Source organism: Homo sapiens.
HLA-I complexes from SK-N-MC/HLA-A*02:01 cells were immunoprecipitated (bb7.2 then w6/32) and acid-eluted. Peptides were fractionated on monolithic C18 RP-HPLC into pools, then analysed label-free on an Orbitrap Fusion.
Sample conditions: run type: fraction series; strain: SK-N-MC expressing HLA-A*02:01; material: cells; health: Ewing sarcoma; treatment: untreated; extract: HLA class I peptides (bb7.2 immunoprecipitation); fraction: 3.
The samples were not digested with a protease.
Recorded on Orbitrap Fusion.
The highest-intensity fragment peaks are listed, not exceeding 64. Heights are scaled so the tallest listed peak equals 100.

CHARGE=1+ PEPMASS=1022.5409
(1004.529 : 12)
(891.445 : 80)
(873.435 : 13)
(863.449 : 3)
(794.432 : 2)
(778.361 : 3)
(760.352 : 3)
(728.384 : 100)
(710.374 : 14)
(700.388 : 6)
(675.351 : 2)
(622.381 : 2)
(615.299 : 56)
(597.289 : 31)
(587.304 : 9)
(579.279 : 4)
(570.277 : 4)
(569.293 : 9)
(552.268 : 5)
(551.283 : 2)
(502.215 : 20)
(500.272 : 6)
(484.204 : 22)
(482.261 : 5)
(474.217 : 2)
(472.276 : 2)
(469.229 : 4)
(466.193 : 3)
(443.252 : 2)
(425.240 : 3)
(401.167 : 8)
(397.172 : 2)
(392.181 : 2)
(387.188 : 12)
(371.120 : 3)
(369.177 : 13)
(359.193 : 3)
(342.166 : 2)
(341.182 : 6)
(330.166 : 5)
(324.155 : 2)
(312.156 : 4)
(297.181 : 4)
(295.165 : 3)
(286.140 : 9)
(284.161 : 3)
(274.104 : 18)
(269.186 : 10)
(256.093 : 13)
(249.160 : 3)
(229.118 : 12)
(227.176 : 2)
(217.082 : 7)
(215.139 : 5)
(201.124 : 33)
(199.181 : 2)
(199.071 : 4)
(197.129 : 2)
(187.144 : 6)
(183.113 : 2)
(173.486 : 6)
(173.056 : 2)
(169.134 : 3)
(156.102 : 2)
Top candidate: DIGDTIIYL, 0.99
Chemical formula: C47H75N9O16
Calculated mass: 1021.5332 Da
Precursor error: +0.4 ppm
Bonds covered: 7 of 8
What each peak is: 728.384 (b7+), 891.445 (b8+), 615.299 (b6+), 201.124 (a2+), 597.289 (b6-H2O+), 484.204 (b5-H2O+), 502.215 (b5+), 274.104 (internal GDT), 710.374 (b7-H2O+), 256.093 (internal GDT-H2O), 873.435 (b8-H2O+), 387.188 (internal IGDT), 1004.529 (prec-H2O+), 229.118 (b2+), 587.304 (a6+), 286.140 (b3+), 401.167 (b4+), 217.082 (internal DT), 700.388 (a7+), 187.144 (internal TI-CO), 215.139 (internal TI), 330.166 (internal DTI), 312.156 (internal DTI-H2O), 199.071 (internal DT-H2O), 863.449 (a8+), 295.165 (y2+), 443.252 (internal DTII), 197.129 (internal TI-H2O), 794.432 (y7+), 199.181 (internal II-CO), 173.056 (internal GD), 622.381 (y5+), 474.217 (a5+), 227.176 (internal II)